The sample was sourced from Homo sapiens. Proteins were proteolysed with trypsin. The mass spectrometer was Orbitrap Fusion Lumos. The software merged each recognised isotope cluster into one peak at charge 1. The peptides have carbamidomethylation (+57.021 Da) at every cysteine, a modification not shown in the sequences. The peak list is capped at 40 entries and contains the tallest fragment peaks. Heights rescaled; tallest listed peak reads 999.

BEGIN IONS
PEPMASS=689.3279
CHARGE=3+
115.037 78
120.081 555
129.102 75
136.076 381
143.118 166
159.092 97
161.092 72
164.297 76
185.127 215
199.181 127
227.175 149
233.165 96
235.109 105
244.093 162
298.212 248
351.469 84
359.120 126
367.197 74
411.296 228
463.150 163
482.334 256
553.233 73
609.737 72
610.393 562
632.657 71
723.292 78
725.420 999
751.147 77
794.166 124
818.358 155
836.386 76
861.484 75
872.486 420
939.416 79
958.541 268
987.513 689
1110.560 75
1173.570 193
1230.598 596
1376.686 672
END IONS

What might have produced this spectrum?
1. STNGDTFLGGEDFDQALLR[Label:13C(6)15N(4)] (0.99)

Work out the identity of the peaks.
- 725.420: y6
- 987.513: y8
- 1230.598: y11
- 610.393: y5
- 120.081: imm. F
- 872.486: y7
- 482.334: y4
- 298.212: y2
- 411.296: y3
- 185.127: y1
- 1173.570: y10
- 244.093: DQ internal
- 227.175: LL internal
- 199.181: LL-CO internal
- 359.120: GGED internal
- 723.292: b7
- 836.386: b8
- 161.092: a2

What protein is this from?
Stress-70 protein, mitochondrial (HSPA9, P38646), residues 266 to 284.

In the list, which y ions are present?
y1, y2, y3, y4, y5, y6, y7, y8, y10 and y11.

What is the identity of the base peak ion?
The peak at m/z 725.420 belongs to y6, i.e. the last 6 residues (DQALLR), charge 1+.

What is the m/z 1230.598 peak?
m/z 1230.598 = y11; the last 11 residues (GGEDFDQALLR), charge 1+.